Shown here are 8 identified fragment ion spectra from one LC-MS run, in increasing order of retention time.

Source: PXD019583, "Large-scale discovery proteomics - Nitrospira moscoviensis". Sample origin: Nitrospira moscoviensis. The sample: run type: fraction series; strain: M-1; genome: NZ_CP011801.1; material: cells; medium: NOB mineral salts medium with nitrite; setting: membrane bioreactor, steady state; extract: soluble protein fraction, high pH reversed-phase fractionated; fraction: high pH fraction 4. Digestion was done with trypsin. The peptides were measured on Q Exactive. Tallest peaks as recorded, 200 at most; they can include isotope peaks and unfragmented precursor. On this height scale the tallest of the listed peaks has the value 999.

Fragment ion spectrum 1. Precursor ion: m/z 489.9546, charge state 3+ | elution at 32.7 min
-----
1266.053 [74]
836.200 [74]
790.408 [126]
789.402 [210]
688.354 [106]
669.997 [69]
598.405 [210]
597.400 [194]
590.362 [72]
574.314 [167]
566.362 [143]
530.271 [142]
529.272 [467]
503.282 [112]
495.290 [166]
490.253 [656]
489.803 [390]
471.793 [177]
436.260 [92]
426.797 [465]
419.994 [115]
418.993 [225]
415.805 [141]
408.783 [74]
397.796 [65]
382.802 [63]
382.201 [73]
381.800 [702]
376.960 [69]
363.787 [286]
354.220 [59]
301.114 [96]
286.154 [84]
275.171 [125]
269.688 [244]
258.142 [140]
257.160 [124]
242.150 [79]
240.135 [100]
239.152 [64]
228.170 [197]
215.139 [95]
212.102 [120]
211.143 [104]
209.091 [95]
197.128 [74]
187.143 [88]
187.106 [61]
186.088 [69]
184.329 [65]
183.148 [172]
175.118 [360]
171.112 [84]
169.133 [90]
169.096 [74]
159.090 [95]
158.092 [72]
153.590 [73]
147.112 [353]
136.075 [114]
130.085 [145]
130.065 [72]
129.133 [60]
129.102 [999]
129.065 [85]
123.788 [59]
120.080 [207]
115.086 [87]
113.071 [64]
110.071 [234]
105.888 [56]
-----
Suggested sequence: VKQPILTNADLQK
How sure: high, 99%
What each peak is:
129.102  y1-H2O
147.112  y1
789.402  y7
228.170  b2
574.314  y5
130.085  y1-NH3
566.362  b5
258.142  y2-NH3
790.408  y7 13C
275.171  y2
257.160  y2-H2O
503.282  y4
688.354  y6
211.143  b2-NH3
436.260  b4-NH3

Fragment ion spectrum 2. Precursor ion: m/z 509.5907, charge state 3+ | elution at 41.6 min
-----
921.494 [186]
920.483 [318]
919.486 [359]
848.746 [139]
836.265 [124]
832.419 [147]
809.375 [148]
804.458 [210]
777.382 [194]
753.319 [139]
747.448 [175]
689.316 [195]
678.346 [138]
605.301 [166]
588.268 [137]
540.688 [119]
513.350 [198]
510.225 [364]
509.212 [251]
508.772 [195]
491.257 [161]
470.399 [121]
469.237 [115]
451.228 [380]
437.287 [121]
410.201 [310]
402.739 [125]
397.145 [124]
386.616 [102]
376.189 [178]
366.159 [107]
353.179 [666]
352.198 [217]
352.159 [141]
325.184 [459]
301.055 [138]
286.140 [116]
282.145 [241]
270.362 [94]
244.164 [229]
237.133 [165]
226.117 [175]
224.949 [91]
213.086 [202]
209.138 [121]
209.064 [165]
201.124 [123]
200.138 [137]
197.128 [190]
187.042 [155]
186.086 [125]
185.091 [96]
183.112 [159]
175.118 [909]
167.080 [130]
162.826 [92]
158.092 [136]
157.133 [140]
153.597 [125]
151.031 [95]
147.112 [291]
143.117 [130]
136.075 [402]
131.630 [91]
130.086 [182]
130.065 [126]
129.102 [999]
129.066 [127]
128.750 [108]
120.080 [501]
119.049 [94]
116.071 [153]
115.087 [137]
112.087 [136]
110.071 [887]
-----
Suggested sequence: HVDVPIITEM(ox)GSGR
How sure: fairly high, 90%
What each peak is:
175.118  y1
110.071  H immonium
451.228  b4
689.316  y7-CH4SO
376.189  y4
226.117  b4²⁺
237.133  b2
352.159  b3
753.319  y7
588.268  y6-CH4SO
158.092  y1-NH3
112.087  R-NH3 immonium
209.138  a2

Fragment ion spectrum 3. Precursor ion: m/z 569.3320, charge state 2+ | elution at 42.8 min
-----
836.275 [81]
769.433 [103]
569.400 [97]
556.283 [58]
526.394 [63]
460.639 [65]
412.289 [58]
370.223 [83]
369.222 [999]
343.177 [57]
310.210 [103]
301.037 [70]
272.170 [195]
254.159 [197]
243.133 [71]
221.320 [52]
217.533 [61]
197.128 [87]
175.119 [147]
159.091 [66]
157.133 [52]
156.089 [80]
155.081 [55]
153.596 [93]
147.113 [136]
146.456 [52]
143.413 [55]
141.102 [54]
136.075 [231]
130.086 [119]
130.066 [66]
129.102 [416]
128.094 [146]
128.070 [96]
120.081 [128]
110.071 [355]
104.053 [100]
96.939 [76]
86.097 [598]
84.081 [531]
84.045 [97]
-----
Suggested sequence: KGLIELDPRP
How sure: fairly high, 90%
What each peak is:
369.222  y3
86.097  L/I immonium
84.081  K-NH3 immonium
254.159  y2-H2O
272.170  y2
769.433  b7
84.045  E-H2O immonium
370.223  y3 13C
412.289  b4

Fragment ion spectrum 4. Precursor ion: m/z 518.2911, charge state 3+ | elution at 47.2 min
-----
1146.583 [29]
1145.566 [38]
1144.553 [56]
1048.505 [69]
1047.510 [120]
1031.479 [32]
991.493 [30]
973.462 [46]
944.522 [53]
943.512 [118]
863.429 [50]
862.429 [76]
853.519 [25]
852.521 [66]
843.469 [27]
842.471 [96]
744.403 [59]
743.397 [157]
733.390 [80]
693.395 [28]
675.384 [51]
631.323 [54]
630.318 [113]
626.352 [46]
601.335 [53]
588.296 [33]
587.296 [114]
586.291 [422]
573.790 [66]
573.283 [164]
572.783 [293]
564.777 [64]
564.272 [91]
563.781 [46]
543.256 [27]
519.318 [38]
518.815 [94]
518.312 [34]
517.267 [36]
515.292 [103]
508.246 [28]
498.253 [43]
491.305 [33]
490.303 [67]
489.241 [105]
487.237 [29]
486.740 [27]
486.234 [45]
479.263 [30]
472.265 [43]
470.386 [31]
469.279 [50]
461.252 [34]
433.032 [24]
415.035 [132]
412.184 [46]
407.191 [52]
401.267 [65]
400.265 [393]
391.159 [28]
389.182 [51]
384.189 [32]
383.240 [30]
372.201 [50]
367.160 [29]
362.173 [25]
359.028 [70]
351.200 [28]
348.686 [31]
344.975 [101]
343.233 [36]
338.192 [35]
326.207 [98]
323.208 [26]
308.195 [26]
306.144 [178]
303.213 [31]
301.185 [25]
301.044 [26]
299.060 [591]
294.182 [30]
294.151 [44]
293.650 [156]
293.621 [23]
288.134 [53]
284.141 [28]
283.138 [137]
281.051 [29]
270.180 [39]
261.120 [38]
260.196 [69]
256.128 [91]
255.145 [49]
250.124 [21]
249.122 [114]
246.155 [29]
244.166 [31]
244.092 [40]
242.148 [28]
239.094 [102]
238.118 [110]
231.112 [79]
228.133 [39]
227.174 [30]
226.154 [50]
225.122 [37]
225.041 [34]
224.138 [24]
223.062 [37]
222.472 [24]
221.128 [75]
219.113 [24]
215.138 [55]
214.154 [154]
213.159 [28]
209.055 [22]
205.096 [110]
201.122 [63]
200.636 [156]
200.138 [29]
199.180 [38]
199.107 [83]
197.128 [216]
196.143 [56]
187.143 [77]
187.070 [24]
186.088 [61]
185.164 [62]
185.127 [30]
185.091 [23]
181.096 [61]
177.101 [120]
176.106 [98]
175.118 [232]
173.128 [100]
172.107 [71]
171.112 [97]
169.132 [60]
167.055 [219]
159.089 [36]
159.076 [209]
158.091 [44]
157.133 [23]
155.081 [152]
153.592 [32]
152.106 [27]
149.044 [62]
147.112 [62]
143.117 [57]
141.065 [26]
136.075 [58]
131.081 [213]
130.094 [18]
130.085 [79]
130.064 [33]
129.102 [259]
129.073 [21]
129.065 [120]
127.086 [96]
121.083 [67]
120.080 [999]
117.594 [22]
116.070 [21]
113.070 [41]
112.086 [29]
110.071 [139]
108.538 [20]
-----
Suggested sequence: QIGPTITVIDDPKR
How sure: high, 99%
What each peak is:
400.265  y3
175.118  y1
743.397  y6
200.636  y3²⁺
214.154  a2
943.512  y8
630.318  y5
515.292  y4
842.471  y7
401.267  y3 13C
744.403  y6 13C
631.323  y5 13C
944.522  y8 13C
372.201  y6²⁺
158.091  y1-NH3
472.265  y8²⁺
225.122  b2-NH3
303.213  y2
383.240  y3-NH3
479.263  b5-H2O
112.086  R-NH3 immonium
242.148  b2
693.395  b7-H2O
843.469  y7 13C
224.138  b2-H2O

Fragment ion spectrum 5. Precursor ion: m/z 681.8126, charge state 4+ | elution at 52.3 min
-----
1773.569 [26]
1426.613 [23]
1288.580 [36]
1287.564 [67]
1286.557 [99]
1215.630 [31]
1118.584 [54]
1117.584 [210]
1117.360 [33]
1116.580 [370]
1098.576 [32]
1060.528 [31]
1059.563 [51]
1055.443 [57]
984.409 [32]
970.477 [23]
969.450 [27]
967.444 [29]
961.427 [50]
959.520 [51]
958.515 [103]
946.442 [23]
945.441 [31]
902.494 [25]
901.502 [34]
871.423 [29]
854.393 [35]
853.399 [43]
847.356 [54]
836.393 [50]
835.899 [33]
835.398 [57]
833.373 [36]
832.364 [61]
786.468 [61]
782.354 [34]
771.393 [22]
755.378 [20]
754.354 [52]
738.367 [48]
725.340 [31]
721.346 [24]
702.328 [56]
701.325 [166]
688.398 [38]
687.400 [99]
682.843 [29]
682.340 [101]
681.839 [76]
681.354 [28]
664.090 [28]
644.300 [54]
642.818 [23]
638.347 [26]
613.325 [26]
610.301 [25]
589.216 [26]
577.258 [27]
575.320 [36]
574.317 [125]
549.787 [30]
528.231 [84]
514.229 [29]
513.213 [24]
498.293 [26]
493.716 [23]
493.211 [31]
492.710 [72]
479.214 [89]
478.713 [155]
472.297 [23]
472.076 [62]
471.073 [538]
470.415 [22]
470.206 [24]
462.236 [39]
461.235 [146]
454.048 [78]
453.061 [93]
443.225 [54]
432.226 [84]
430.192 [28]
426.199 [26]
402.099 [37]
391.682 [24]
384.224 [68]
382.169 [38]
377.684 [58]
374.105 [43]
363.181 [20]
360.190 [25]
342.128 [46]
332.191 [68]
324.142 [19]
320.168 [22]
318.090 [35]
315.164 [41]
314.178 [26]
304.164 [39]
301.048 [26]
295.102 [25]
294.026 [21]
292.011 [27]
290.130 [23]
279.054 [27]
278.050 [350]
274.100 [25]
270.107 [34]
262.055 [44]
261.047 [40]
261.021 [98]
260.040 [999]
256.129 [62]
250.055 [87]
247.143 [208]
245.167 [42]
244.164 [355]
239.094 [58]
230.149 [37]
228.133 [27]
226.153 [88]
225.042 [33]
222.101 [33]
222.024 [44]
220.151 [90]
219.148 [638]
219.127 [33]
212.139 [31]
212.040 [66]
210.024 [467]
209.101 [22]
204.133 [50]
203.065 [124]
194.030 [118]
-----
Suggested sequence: SDDGGKTWHAPGTKPEDLMGPDGMPK
How sure: fairly high, 90%
What each peak is:
244.164  y2
701.325  y7
203.065  b2
1286.557  y12
226.153  y2-H2O
528.231  b10²⁺
432.226  y4
492.710  b9²⁺
1287.564  y12 13C
832.364  y8
1055.443  b10
835.398  y16²⁺
702.328  y7 13C
847.356  b8
644.300  y6
836.393  y16²⁺ 13C2
245.167  y2 13C
833.373  y8 13C
318.090  b3
835.899  y16²⁺ 13C
984.409  b9
493.211  b9²⁺ 13C
945.441  y9
946.442  y9 13C
493.716  b9²⁺ 13C2

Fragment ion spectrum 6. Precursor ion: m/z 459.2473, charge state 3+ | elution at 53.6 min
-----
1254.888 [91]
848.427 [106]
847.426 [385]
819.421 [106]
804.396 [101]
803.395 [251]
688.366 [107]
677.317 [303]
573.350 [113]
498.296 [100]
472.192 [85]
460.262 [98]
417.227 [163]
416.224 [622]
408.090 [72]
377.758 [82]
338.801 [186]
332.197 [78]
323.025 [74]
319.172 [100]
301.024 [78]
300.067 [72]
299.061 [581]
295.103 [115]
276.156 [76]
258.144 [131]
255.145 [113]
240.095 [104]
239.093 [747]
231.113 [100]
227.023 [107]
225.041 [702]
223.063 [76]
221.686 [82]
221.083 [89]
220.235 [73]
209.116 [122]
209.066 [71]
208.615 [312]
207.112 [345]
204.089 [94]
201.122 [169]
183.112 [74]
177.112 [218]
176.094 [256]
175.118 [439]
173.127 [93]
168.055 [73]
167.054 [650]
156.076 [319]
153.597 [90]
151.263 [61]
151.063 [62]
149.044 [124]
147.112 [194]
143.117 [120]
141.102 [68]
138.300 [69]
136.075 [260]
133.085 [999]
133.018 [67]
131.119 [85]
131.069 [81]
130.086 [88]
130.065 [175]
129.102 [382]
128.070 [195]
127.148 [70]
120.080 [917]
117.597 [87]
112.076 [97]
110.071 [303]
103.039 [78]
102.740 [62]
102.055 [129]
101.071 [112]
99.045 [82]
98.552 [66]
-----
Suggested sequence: RYLEDLGIPGSR
How sure: fairly high, 90%
What each peak is:
416.224  y4
175.118  y1
847.426  b7
208.615  y4²⁺
677.317  b5
136.075  Y immonium
417.227  y4 13C
102.055  E immonium
209.116  y4²⁺ 13C
688.366  parent²⁺
848.427  b7 13C
319.172  y3

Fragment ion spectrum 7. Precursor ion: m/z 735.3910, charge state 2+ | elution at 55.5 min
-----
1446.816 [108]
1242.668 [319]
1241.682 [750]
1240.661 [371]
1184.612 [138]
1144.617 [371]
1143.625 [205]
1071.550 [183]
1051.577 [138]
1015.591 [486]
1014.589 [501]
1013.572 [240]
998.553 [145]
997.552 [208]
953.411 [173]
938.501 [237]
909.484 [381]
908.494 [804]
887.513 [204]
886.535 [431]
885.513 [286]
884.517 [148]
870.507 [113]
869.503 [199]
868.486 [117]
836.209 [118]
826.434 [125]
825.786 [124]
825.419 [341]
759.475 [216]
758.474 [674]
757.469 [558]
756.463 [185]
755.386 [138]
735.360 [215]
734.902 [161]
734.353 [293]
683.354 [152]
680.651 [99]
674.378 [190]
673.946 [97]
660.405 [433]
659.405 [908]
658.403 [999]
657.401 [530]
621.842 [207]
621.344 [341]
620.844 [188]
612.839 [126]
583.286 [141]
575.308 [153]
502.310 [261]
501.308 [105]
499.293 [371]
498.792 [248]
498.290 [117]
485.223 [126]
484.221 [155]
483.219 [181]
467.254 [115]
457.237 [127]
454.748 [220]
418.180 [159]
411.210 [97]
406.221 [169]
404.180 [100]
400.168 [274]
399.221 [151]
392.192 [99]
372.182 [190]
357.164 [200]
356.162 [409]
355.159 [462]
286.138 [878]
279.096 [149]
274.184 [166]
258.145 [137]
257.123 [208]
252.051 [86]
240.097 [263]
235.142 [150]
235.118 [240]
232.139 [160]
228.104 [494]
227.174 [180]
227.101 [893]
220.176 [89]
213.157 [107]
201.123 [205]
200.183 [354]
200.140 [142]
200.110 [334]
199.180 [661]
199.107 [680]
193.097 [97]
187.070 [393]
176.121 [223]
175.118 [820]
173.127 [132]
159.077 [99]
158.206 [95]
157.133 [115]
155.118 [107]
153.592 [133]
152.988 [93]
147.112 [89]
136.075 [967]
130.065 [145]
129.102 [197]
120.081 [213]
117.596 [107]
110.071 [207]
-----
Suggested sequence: DAVLYPHVTLEGR
How sure: high, 99%
What each peak is:
136.075  Y immonium
286.138  b3
175.118  y1
908.494  y8
187.070  b2
176.121  y1 13C
454.748  y8²⁺
110.071  H immonium
674.378  y6
1071.550  y9
406.221  y7²⁺
232.139  y2
575.308  y5
399.221  b4
258.145  a3
457.237  y4-NH3
159.077  a2

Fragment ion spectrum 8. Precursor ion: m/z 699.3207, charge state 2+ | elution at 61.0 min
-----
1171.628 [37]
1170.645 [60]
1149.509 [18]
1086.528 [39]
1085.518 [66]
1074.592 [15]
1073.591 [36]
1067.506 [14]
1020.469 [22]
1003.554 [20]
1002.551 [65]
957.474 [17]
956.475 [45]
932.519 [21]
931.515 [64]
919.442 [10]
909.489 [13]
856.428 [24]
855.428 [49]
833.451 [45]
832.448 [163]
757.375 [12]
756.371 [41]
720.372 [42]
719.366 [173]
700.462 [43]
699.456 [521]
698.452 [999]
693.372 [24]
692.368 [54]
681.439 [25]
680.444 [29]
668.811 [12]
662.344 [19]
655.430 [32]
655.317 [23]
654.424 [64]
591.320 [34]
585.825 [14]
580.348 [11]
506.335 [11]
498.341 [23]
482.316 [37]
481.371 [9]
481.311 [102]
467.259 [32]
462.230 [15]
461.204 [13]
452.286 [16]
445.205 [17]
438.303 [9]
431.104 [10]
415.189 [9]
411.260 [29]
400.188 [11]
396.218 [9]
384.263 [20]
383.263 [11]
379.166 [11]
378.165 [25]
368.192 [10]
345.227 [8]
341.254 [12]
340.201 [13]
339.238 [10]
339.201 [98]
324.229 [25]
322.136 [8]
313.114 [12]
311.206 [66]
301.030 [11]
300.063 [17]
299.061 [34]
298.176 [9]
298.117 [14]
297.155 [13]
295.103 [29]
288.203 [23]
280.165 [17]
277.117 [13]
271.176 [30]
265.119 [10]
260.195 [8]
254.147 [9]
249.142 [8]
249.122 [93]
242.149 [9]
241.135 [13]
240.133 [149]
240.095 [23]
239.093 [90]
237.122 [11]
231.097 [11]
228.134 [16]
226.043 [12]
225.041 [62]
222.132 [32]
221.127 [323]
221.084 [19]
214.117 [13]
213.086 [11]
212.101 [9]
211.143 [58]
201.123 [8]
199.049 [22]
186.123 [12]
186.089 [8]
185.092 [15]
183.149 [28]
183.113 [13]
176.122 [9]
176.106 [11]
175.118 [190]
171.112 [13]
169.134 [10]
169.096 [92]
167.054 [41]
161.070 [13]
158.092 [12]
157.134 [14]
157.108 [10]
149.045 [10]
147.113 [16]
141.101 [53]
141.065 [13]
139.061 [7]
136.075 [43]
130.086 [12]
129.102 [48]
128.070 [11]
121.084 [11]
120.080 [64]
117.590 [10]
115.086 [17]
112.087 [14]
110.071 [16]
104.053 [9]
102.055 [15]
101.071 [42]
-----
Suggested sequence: TFETYTGYLM(ox)R
How sure: fairly high, 95%
What each peak is:
221.127  a2
175.118  y1
249.122  b2
1085.518  y9-CH4SO
120.080  F immonium
692.368  y6-CH4SO
855.428  y7-CH4SO
956.475  y8-CH4SO
136.075  Y immonium
756.371  y6
1086.528  y9-CH4SO 13C
591.320  y5-CH4SO
222.132  a2 13C
378.165  b3
856.428  y7-CH4SO 13C
693.372  y6-CH4SO 13C
655.317  y5
1020.469  y8
1149.509  y9
957.474  y8-CH4SO 13C
102.055  E immonium
112.087  R-NH3 immonium
461.204  b4-H2O
757.375  y6 13C
158.092  y1-NH3
121.084  F immonium 13C
379.166  b3 13C
919.442  y7
157.108  y1-H2O
104.053  M immonium
176.122  y1 13C
322.136  int. YTG
Probable second peptide in the scan: AGVPAAVIGTVTGER/2 at m/z 699.39, with b3 228.134, y4 462.230, b6 467.259, y6 662.344, y7 719.366, y8 832.448, y9 931.515, y10 1002.551, y11 1073.591, y12 1170.645